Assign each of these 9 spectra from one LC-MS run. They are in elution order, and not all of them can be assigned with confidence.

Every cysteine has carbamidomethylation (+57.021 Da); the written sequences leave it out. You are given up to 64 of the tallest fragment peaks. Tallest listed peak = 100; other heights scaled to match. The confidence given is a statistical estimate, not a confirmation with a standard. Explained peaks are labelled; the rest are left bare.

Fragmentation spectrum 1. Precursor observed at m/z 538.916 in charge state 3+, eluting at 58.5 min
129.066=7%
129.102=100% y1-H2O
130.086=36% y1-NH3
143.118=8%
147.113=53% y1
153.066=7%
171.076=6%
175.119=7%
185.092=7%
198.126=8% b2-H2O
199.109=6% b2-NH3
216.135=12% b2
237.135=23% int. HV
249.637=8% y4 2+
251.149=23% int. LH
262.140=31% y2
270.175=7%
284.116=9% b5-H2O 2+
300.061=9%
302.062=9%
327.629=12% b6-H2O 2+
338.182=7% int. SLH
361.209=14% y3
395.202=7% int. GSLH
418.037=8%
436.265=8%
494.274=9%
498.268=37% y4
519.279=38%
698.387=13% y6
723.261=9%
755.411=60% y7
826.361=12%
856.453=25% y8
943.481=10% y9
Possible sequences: {"KSS(ph)TTSSTGSLHVDK": "tentative, 40%", "KSST(ph)TSSTGSLHVDK": "doubtful, 15%", "KSSTTS(ph)STGSLHVDK": "doubtful, 15%", "KSSTT(ph)SSTGSLHVDK": "doubtful, 10%"}
The peaks do not settle the modification site.

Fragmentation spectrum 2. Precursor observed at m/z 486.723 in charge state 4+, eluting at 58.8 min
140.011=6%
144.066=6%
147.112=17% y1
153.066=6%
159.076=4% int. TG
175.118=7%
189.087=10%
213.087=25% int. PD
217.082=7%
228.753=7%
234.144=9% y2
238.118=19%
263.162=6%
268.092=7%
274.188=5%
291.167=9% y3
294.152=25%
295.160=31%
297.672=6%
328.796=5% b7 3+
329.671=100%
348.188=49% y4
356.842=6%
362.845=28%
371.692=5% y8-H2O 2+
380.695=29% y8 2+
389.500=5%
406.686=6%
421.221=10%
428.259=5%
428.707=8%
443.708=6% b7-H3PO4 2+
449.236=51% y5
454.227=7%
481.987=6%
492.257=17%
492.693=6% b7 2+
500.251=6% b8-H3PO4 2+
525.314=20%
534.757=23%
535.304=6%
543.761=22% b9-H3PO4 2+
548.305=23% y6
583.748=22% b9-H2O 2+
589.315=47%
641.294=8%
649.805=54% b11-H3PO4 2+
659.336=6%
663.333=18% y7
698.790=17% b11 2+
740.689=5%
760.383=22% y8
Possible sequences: {"DRS(ph)HDRHLSPDVTGGSK": "fairly confident, 90%", "DRSHDRHLS(ph)PDVTGGSK": "doubtful, 10%"}
The peaks do not settle the modification site.
Chemical formula: C75H123N28O31P | Intensity explained: 46% | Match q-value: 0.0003

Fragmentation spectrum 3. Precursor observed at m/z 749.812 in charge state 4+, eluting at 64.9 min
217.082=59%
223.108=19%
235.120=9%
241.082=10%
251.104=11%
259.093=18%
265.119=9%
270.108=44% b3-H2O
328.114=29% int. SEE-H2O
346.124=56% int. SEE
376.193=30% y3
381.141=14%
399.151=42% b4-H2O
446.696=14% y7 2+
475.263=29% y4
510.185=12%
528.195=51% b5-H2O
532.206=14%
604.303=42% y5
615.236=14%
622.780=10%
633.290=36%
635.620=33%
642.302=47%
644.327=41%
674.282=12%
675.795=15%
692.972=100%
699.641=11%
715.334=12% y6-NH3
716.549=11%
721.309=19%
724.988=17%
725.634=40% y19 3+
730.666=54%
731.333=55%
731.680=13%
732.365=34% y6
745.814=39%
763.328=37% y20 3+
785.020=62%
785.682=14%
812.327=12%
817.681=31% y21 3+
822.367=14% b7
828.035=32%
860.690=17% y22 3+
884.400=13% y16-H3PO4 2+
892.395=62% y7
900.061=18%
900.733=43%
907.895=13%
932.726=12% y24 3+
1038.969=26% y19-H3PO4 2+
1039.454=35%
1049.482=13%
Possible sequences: {"EASEEYIGDHSRPNSAS(ph)GHCQEVSNR": "doubtful, 30%", "EASEEYIGDHSRPNS(ph)ASGHCQEVSNR": "doubtful, 25%", "EASEEYIGDHS(ph)RPNSASGHCQEVSNR": "doubtful, 25%", "EAS(ph)EEYIGDHSRPNSASGHCQEVSNR": "doubtful, 10%"}
The peaks do not settle the modification site.

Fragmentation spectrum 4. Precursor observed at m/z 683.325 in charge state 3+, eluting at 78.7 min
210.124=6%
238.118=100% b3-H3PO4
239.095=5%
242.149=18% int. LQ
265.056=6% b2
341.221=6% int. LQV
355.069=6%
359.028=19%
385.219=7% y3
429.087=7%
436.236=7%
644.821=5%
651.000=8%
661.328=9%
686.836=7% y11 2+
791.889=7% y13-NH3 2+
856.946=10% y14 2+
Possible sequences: {"S(ph)PALQVVNEEEHLHHTK": "fairly confident, 90%"}
Chemical formula: C85H135N26O31P | Intensity explained: 69% | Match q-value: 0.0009

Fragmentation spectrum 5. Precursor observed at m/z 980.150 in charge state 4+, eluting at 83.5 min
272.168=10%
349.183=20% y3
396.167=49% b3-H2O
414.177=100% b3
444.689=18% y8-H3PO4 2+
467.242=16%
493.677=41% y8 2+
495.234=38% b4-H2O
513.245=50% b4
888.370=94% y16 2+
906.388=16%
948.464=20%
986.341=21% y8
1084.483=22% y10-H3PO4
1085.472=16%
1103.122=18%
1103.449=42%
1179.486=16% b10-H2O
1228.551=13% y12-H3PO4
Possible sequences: {"EHFVPDDEIDSEHM(ox)NESDKYASGSPVPS(ph)EEDSSR": "tentative, 40%", "EHFVPDDEIDSEHM(ox)NESDKYASGS(ph)PVPSEEDSSR": "doubtful, 10%"}
The peaks do not settle the modification site.

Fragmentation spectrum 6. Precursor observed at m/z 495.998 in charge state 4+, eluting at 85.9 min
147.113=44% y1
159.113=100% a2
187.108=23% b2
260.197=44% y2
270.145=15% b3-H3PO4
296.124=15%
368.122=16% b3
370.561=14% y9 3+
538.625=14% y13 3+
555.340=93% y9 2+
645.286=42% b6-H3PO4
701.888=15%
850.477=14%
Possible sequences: {"SVT(ph)PDYEPLRKEPELK": "leaning, 75%", "S(ph)VTPDYEPLRKEPELK": "doubtful, 10%"}
The peaks do not settle the modification site.

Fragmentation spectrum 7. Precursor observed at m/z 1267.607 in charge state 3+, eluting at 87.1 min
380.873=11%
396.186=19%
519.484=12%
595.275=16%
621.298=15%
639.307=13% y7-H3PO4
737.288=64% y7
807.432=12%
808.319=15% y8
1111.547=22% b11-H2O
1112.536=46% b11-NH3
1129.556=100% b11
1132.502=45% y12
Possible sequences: {"QKAQQSQSSGVPGTNTTTQGATVPSAGVPAGVAPGGTT(ph)PQ": "tentative, 50%", "QKAQQSQSSGVPGTNTTTQGATVPSAGVPAGVAPGGT(ph)TPQ": "doubtful, 10%"}
The peaks do not settle the modification site.

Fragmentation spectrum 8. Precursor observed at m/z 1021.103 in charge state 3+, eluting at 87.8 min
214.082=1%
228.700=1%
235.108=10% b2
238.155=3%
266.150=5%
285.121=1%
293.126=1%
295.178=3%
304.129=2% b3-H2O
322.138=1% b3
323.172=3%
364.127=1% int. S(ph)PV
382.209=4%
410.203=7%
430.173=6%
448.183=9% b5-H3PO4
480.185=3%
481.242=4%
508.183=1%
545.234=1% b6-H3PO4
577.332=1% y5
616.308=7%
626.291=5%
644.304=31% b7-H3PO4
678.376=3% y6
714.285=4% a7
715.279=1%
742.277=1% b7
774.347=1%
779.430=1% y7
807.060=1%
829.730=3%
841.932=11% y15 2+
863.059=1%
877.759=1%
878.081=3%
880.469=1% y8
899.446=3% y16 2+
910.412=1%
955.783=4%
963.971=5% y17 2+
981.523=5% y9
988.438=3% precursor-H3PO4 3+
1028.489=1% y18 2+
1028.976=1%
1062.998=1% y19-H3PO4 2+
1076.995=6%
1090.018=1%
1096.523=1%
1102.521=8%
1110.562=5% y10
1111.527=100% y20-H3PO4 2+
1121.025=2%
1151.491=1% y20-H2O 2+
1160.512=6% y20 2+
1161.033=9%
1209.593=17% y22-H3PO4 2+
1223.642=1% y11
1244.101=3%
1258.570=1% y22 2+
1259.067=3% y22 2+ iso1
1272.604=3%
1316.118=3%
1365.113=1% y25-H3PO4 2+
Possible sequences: {"YASGS(ph)PVPS(ph)EEDSSREIETTTTTTVTR": "fairly confident, 95%"}
Chemical formula: C119H195N33O57P2 | Intensity explained: 67% | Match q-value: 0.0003

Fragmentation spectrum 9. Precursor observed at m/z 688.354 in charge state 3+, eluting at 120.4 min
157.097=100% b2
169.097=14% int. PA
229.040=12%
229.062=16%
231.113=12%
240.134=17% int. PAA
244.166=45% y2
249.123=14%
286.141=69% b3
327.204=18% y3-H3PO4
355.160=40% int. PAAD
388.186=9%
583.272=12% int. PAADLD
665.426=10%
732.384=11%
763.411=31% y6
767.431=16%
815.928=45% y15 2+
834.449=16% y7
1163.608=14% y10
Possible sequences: {"GVEFPAADLDTLAPIKT(ph)PK": "fairly confident, 90%"}
Chemical formula: C91H148N21O31P | Intensity explained: 81% | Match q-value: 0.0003

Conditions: The sample under study is from Caenorhabditis elegans. Sample details: material: whole animals, neuronal proteins labelled by TurboID; genotype: pan-neuronal pkc-1(A160E) gain of function; pan-neuronal TurboID; time: young adult; extract: streptavidin-enriched proteins, phosphopeptides. The peptides come from proteins digested with trypsin. Fragmentation was carried out by HCD, with Q Exactive HF as the instrument.